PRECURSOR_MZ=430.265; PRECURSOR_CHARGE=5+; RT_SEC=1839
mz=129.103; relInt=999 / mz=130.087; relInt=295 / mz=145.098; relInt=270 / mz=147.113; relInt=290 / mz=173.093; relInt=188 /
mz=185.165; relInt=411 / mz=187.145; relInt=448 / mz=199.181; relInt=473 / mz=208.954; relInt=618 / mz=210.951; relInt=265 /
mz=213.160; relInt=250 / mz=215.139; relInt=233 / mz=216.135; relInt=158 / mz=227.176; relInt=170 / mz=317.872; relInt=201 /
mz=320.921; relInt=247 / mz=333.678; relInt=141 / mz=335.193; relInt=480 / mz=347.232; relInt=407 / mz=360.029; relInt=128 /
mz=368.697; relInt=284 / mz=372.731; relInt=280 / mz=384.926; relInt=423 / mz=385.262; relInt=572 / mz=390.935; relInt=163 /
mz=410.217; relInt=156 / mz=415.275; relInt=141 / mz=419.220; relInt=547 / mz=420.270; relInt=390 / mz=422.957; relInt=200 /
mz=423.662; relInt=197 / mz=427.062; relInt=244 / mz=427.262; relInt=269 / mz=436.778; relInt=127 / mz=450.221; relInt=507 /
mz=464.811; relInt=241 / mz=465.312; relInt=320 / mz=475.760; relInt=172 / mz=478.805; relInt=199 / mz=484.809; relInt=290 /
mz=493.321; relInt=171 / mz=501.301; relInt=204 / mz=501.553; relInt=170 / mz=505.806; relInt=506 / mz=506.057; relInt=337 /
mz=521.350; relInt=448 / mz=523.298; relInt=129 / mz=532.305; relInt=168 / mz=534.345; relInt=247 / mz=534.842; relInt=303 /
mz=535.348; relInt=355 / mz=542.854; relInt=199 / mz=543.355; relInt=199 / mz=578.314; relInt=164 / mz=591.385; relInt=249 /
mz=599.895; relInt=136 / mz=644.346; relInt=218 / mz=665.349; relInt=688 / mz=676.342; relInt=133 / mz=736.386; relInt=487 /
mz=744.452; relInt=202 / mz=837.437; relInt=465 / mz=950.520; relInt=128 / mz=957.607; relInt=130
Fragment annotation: 147.113 y1 +K; 335.193 y3 +ST; 450.221 y4 +D; 578.314 y5 +K; 665.349 y6 +S; 736.386 y7 +A; 368.697 y7++; 837.437 y8 +T; 419.220 y8++; 950.520 y9 +L; 475.760 y9++; 532.305 y10++ +L; 744.452 b6; 372.731 b6++; 436.778 b7++ +K; 493.321 b8++ +L; 542.854 b9++ +V; 129.103 y1-H2O; 130.087 y1-NH3; 410.217 y8-H2O++; 523.298 y10-H2O++; 484.809 b8-NH3++; 534.345 b9-NH3++; 543.355 b9++ isotope
Assignment: KPRKFSKLVLLTASKDSTK
Assignment confidence: 99%
Mods: none
Molecular formula: C97H171N27O27
Monoisotopic mass: 2146.2838 Da

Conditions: Species: Homo sapiens. The peptides come from proteins digested with trypsin. Fragmentation type: HCD.